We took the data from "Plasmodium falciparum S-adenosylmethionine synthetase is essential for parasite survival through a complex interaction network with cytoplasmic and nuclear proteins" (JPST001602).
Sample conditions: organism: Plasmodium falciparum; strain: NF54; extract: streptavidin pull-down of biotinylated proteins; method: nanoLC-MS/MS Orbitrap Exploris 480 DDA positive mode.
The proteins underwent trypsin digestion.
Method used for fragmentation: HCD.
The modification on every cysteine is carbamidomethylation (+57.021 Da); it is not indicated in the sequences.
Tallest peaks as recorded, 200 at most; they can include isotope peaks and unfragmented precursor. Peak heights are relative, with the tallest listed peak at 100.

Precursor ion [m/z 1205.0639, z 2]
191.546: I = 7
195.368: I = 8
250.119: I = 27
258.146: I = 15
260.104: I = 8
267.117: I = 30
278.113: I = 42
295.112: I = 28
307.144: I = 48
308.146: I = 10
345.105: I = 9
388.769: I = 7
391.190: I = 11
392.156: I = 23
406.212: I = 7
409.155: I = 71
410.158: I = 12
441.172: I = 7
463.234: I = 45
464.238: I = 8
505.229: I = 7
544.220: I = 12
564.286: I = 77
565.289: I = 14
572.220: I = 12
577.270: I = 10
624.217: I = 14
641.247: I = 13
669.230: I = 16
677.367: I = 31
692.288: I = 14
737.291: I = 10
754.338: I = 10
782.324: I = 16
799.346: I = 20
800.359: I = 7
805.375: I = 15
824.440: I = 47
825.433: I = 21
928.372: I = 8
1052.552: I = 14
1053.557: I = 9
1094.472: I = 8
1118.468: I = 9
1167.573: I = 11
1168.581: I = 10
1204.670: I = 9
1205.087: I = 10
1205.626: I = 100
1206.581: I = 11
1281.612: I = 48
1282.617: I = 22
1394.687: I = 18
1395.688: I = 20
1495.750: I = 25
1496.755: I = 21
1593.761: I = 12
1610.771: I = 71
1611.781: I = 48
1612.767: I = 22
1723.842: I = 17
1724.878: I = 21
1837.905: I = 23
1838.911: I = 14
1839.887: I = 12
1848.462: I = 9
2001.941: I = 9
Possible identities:
#1 MYNYNIDTLNDDIFITGVCK | high, 99%
Modifications: only the fixed ones; Intensity explained: 68%; Bonds covered: 14 of 19; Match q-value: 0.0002; Precursor neutral mass: 2408.113 Da; Order not fixed by the main ion series: M1-Y2, N5-I6, T8-L9, D12-I13, C19-K20
Peak identities:
* 250.119 = int YN-CO
* 258.146 = int TGV
* 267.117 = a2+
* 278.113 = int YN
* 295.112 = b2+
* 307.144 = y2+
* 308.146 = y2+ 13C
* 345.105 = int NDD
* 392.156 = int NYN
* 406.212 = y3+
* 409.155 = b3+
* 410.158 = b3+ 13C
* 463.234 = y4+
* 464.238 = y4+ 13C
* 544.220 = a4+
* 564.286 = y5+
* 565.289 = y5+ 13C
* 572.220 = b4+
* 669.230 = b5-NH3+
* 677.367 = y6+
* 782.324 = b6-NH3+
* 799.346 = b6+
* 824.440 = y7+
* 1052.552 = y9+
* 1053.557 = y9+ 13C
* 1167.573 = y10+
* 1168.581 = y10+ 13C
* 1281.612 = y11+
* 1282.617 = y11+ 13C
* 1495.750 = y13+
* 1496.755 = y13+ 13C
* 1593.761 = y14-NH3+
* 1610.771 = y14+
* 1611.781 = y14+ 13C
* 1837.905 = y16+
* 1838.911 = y16+ 13C